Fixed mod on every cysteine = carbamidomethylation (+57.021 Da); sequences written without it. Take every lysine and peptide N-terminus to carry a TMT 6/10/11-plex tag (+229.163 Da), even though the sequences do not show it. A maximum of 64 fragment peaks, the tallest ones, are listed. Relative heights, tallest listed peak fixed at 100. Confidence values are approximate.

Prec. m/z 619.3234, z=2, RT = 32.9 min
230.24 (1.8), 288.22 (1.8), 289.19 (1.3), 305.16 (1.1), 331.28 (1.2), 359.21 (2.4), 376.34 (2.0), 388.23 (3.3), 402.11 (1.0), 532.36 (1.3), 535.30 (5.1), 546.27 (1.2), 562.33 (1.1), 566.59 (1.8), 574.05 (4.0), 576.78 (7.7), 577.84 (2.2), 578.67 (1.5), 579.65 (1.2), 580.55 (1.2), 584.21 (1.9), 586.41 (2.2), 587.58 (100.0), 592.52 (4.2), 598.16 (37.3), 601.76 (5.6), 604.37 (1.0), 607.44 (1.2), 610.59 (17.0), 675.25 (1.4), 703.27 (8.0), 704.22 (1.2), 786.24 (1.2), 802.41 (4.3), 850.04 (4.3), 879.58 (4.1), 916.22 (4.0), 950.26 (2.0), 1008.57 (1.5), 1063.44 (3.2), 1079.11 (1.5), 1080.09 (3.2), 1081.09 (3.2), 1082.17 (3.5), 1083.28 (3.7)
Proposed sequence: ETNEVNFR
P(correct): 0.99
Not ruled out: -
Modifications: only the fixed ones | Chemical formula: C50[13C]4H85N14[15N]O18 | Monoisotopic mass: 1236.6302 Da | Intensity explained: 16% | Species: Homo sapiens | Stretches of unproven order: T2-E4, N6-F7
Fragment ions: 359.21 (b1); 535.30 (y4); 610.59 (parent-H2O 2+); 703.27 (b4); 704.22 (b4 isotope); 802.41 (b5); 1063.44 (b7)

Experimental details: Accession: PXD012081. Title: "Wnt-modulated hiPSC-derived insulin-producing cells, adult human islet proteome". Sample: Homo sapiens. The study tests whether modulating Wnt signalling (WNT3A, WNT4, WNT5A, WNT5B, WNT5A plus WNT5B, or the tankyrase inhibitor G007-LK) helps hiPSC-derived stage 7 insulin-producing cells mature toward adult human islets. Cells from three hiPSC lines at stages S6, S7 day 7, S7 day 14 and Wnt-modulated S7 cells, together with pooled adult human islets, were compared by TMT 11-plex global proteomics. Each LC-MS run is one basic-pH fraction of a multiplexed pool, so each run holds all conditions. Peptides were generated by digestion with trypsin. Mass spectrometer Orbitrap Fusion, fragmentation CID. Low-resolution MS/MS; allow 0.5 m/z on fragment masses.